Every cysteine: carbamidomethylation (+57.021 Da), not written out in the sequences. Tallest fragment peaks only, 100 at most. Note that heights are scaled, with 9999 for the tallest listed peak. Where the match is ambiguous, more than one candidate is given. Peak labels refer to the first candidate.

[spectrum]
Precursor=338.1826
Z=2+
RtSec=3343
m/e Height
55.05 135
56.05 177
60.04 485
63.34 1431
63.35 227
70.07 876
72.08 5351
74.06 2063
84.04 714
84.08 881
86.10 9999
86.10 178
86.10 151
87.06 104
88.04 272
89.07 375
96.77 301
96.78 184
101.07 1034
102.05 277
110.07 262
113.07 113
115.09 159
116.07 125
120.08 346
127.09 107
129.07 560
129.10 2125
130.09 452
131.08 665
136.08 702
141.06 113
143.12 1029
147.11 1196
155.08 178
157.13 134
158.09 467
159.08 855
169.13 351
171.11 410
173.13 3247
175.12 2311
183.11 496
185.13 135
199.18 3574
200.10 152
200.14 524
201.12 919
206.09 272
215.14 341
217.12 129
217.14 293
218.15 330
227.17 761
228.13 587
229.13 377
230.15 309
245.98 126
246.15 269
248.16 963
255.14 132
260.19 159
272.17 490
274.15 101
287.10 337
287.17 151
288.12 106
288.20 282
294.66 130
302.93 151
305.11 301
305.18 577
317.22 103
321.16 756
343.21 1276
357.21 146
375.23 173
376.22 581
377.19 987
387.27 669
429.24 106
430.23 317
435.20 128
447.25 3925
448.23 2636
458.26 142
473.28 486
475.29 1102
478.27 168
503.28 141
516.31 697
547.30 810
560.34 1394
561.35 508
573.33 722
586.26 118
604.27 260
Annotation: 175.12 [y1], 246.15 [y2], 377.19 [y3], 448.23 [y4], 547.30 [y5], 274.15 [y5++], 129.07 [b2], 228.13 [b3], 158.09 [y1-NH3], 229.13 [y2-NH3], 101.07 [a2], 200.14 [a3], 72.08 [immonium V]
Top candidate: GAVAMAR (prob. 98%)
PTMs: none; Precursor error: -4.0 ppm; Share of listed intensity explained: 22%; Backbone bonds with an ion: 5 of 6; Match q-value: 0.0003; Measured neutral mass: 674.351 Da; Order taken from the database: G1-A2

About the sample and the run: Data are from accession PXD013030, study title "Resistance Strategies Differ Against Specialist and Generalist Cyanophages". Sample details: organism: Synechococcus; treatment: cyanophage infection. Protease used: trypsin. MS/MS on Q Exactive, fragmentation by HCD.